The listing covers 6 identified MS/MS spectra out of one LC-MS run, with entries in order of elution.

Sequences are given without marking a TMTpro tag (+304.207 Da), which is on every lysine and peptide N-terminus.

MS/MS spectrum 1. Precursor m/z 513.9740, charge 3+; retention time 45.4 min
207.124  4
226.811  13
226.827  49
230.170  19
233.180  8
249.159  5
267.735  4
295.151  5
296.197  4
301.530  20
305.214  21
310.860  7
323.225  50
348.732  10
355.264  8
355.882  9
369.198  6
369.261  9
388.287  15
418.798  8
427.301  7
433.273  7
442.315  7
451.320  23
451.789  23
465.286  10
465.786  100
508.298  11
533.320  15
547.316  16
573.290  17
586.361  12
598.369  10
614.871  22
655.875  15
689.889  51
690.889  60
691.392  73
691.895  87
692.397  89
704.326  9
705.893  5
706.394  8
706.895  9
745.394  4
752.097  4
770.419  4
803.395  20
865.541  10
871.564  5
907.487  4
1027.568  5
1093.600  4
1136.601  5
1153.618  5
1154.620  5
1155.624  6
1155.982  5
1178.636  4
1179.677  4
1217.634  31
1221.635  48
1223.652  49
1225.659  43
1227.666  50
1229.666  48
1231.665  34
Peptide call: KVMGFGHR (probable)
Protein: Citrate synthase (cit, Q6MK98)
Protein positions: 267-274
Residues the ladder does not order: G4-F5, H7-R8
Interpreted peaks: y_3 = 369.20, y_5 = 573.29, y_6 = 704.33, y_7 = 803.40, b_1(2+) = 369.26, b_2(2+) = 418.80, b_5(2+) = 586.36, b_6(2+) = 614.87, y_2-NH3 = 295.15, precursor-NH3(3+) = 508.30, whole tag = 305.21

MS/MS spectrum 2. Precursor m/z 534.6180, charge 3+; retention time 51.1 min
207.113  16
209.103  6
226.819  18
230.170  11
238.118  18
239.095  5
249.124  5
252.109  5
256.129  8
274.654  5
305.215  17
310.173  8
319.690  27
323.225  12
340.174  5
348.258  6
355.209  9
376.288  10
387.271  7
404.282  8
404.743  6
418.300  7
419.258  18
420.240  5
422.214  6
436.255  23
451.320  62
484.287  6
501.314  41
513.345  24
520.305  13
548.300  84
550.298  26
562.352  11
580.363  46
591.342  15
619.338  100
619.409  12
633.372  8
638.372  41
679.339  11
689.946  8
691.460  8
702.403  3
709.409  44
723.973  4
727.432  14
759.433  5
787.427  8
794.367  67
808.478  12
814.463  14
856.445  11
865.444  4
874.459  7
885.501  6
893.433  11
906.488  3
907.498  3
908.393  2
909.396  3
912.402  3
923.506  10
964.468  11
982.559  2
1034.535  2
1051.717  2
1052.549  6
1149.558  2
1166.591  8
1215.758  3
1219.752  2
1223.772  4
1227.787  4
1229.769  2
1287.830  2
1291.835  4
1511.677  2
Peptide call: MNEDVAHNVLR (secure)
Protein: Cardiolipin synthetase (Bd2389, Q6MKJ9)
Protein positions: 196-206
Residues the ladder does not order: V9-R11
Interpreted peaks: y_3 = 387.27, y_4 = 501.31, y_5 = 638.37, y_5(2+) = 319.69, y_6 = 709.41, y_6(2+) = 355.21, y_7 = 808.48, y_7(2+) = 404.74, y_8 = 923.51, y_9 = 1052.55, y_10 = 1166.59, b_1 = 436.26, b_2 = 550.30, b_3 = 679.34, b_4 = 794.37, b_5 = 893.43, b_6 = 964.47, y_4-NH3 = 484.29, y_9-H2O = 1034.54, y_10-NH3 = 1149.56, a_5 = 865.44, internal-VAHN = 422.21, whole tag = 305.22
Further peaks fit a co-eluting peptide: NEAPASFEK, 3+, precursor 534.30. Ions: y_1 = 451.32, b_2 = 548.30, y_2 = 580.36, b_3 = 619.34, y_3 = 727.43, b_5 = 787.43, y_4 = 814.46, b_6 = 874.46, y_5 = 885.50, y_6 = 982.56

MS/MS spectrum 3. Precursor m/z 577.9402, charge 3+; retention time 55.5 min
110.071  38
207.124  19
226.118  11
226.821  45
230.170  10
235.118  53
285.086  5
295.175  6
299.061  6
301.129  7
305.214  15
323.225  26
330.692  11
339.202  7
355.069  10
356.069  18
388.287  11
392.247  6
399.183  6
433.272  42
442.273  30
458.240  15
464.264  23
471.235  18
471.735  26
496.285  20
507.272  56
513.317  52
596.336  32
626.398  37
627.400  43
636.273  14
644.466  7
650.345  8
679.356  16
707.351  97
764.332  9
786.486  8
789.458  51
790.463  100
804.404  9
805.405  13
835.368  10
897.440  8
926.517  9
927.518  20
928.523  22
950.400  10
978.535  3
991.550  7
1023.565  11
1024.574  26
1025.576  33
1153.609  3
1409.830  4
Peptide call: QYWDAQNMTDR (probable)
Protein: Aminopeptidase N (pepN, Q6MK88)
Protein positions: 706-716
Residues the ladder does not order: N7-R11
Interpreted peaks: y_5 = 636.27, y_6 = 764.33, y_7 = 835.37, y_8 = 950.40, b_1 = 433.27, b_2 = 596.34, b_4 = 897.44, whole tag = 305.21
Further peaks fit a co-eluting peptide: SDAEPHYLPQLR, 3+, precursor 577.31. Ions: b_2 = 507.27, y_4 = 513.32, y_5 = 626.40, b_4 = 707.35, y_6 = 789.46, b_5 = 804.40, y_7 = 926.52, y_8 = 1023.57

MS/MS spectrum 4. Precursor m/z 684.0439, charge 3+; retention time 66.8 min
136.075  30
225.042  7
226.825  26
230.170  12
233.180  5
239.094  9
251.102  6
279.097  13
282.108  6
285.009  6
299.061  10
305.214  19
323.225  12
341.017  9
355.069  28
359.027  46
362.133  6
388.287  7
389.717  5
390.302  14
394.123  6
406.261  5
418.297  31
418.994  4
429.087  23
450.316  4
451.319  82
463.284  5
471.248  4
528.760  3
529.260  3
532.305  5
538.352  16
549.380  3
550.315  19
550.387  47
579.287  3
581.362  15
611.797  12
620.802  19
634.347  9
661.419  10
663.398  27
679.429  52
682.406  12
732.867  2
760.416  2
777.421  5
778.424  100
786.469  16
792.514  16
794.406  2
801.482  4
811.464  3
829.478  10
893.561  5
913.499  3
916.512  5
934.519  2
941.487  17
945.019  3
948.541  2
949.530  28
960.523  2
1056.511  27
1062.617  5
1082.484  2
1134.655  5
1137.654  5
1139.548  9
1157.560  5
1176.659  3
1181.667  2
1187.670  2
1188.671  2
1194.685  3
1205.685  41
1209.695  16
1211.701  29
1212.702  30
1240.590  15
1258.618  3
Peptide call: TGSLDYDTTIEVK (secure)
Protein: Lipoprotein SmpA/OmlA domain-containing protein (Bd3069, Q6MIS9)
Protein positions: 73-85
Residues the ladder does not order: none
Interpreted peaks: y_1 = 451.32, y_2 = 550.39, y_3 = 679.43, y_4 = 792.51, y_5 = 893.56, b_1 = 406.26, b_2 = 463.28, b_3 = 550.32, b_4 = 663.40, b_5 = 778.42, b_6 = 941.49, b_7 = 1056.51, b_8 = 1157.56, b_9 = 1258.62, y_3-H2O = 661.42, b_3-H2O = 532.31, b_5-H2O = 760.42, b_8-H2O = 1139.55, b_9-H2O = 1240.59, a_6 = 913.50, internal-DY-CO = 251.10, internal-DY = 279.10, internal-DYD = 394.12, imm Y = 136.08, whole tag = 305.21

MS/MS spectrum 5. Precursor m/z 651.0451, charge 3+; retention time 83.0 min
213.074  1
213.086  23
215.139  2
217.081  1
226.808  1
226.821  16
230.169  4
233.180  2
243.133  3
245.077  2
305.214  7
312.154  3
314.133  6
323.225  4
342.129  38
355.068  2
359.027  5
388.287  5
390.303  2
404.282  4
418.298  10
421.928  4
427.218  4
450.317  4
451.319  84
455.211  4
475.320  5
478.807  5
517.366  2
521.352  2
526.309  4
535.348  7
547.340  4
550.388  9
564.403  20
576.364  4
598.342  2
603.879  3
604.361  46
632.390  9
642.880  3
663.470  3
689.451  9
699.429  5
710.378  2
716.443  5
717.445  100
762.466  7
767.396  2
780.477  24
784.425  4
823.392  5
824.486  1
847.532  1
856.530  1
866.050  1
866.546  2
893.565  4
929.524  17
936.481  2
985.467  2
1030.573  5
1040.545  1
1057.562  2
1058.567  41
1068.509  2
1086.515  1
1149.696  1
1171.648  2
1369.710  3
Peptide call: IGELPDEIESIK (secure)
Protein: Threonylcarbamoyl-AMP synthase (Bd0344, Q6MQW0)
Protein positions: 257-268
Residues the ladder does not order: P5-D6, E9-S10
Interpreted peaks: y_1 = 451.32, y_2 = 564.40, y_4 = 780.48, y_5 = 893.57, b_1 = 418.30, b_2 = 475.32, b_3 = 604.36, b_4 = 717.45, b_6 = 929.52, b_7 = 1058.57, b_8 = 1171.65, y_4-H2O = 762.47, b_4-H2O = 699.43, b_10-H2O = 1369.71, a_1 = 390.30, a_3 = 576.36, a_4 = 689.45, a_7 = 1030.57, internal-PD = 213.09, internal-EL-CO = 215.14, internal-ES = 217.08, internal-EL = 243.13, internal-DE = 245.08, internal-PDE = 342.13, internal-ELPD = 455.21, whole tag = 305.21

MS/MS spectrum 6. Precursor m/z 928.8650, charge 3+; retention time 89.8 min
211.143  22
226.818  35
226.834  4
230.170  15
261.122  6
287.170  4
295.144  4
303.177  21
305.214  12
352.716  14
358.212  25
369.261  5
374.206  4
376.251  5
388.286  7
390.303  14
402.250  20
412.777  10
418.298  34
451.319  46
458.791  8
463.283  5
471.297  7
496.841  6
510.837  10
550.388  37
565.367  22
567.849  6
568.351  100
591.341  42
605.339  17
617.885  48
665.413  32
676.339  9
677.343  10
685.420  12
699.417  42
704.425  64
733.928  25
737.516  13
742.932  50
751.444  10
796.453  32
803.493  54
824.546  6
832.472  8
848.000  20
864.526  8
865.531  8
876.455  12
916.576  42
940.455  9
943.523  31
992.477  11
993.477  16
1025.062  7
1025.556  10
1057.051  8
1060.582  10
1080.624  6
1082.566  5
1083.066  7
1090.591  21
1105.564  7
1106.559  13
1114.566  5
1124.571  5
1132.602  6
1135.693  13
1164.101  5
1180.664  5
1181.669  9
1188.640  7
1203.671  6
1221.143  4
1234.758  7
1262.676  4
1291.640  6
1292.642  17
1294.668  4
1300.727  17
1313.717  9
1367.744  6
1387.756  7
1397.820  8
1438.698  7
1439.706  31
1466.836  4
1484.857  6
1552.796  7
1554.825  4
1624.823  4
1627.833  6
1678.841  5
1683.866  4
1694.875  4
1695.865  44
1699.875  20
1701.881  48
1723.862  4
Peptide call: KSPVDVYSPLFFMDVK (secure)
Protein: Putative pirin-related protein (Bd1232, Q6MNL6)
Protein positions: 169-184
Residues the ladder does not order: P3-V4
Interpreted peaks: y_1 = 451.32, y_2 = 550.39, y_3 = 665.41, y_4 = 796.45, y_5 = 943.52, y_6 = 1090.59, y_7 = 1203.67, y_8 = 1300.73, y_9 = 1387.76, b_1 = 737.52, b_1(2+) = 369.26, b_2 = 824.55, b_2(2+) = 412.78, b_4(2+) = 510.84, b_5 = 1135.69, b_5(2+) = 568.35, b_6 = 1234.76, b_6(2+) = 617.89, b_7 = 1397.82, b_7(2+) = 699.42, b_8 = 1484.86, b_8(2+) = 742.93, b_10(2+) = 848.00, b_13(2+) = 1060.58, b_8-H2O = 1466.84, b_8-H2O(2+) = 733.93, internal-PLF = 358.21, whole tag = 305.21

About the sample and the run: Taxon: Bdellovibrio bacteriovorus HD100. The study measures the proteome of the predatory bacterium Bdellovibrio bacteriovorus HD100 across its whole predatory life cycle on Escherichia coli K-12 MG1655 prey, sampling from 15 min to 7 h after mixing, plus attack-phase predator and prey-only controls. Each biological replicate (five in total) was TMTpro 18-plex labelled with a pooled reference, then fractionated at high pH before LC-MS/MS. The protein sample was treated with trypsin for digestion. Instrument of acquisition: Orbitrap Fusion Lumos.